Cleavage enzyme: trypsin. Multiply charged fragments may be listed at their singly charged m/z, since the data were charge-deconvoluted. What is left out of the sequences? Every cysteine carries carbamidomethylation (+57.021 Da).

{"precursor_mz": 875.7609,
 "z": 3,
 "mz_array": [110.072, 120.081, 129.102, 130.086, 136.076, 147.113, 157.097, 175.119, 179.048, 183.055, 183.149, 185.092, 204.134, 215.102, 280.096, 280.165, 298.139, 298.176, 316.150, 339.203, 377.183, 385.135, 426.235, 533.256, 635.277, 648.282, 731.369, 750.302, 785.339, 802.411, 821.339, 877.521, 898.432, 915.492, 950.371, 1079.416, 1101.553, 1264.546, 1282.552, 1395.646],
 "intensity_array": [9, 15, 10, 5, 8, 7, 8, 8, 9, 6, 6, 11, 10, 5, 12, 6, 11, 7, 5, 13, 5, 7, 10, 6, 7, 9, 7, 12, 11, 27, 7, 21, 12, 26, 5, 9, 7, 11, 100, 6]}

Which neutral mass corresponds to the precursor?
It comes to 2624.261 Da, via (m/z − 1.00728) × 3.

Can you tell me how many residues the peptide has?
Its length is 25 residues.

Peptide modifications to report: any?
None.

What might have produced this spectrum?
1. SPLQSFAAIVDTLPGDDLHDAEEGK - confident

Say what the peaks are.
* 110.072 = immonium H
* 120.081 = immonium F
* 129.102 = y1-18
* 130.086 = y1-17
* 147.113 = y1
* 157.097 = a2
* 185.092 = b2
* 204.134 = y2
* 215.102 = int(VD)
* 280.165 = b3-18
* 298.176 = b3
* 316.150 = y3-17
* 339.203 = int(PLQ)
* 377.183 = int(SFAA)
* 385.135 = int(PGDD)
* 426.235 = b4
* 533.256 = y5
* 635.277 = int(PGDDLH)
* 648.282 = y6
* 731.369 = b7
* 785.339 = y7
* 802.411 = b8
* 898.432 = y8
* 915.492 = b9
* 1264.546 = y12-18
* 1282.552 = y12
* 1395.646 = y13

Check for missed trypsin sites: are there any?
The peptide contains none.